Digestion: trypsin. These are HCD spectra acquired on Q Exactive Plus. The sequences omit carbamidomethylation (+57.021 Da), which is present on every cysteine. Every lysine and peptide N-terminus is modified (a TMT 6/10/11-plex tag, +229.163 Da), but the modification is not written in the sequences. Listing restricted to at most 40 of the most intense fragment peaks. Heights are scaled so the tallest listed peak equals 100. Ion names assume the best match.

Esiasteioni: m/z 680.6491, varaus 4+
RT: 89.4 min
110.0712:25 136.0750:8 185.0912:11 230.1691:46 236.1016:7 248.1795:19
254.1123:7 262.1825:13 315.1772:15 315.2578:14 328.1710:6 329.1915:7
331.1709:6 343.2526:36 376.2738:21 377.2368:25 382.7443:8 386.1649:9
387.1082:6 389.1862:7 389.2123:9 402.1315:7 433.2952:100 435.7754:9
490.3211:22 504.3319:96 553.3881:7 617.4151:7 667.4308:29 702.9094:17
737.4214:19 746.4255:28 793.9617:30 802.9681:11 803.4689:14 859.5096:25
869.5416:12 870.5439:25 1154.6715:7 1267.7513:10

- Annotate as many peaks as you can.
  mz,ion
376.2738,y1 +K
433.2952,y2 +G
504.3319,y3 +A
617.4151,y4 +L
343.2526,b1 +I
553.3881,b3 +PL
667.4308,b4 +N
1154.6715,b8
1267.7513,b9 +L
702.9094,b10(2+) +H
746.4255,b11(2+) +S
802.9681,b12(2+) +L
859.5096,b13(2+) +L
737.4214,b11-18(2+)
793.9617,b12-18(2+)
315.2578,a1
185.0912,internal PS
386.1649,internal PSSN
110.0712,imm. H
136.0750,imm. Y
230.1691,tag ion
803.4689,b12(2+)+i

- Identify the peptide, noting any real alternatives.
  IPLNPYLNLHSLLPSSNLAGK
ID confidence: 99%

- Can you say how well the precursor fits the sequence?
  Compared with the calculated m/z (680.6532), the error amounts to -6.1 ppm.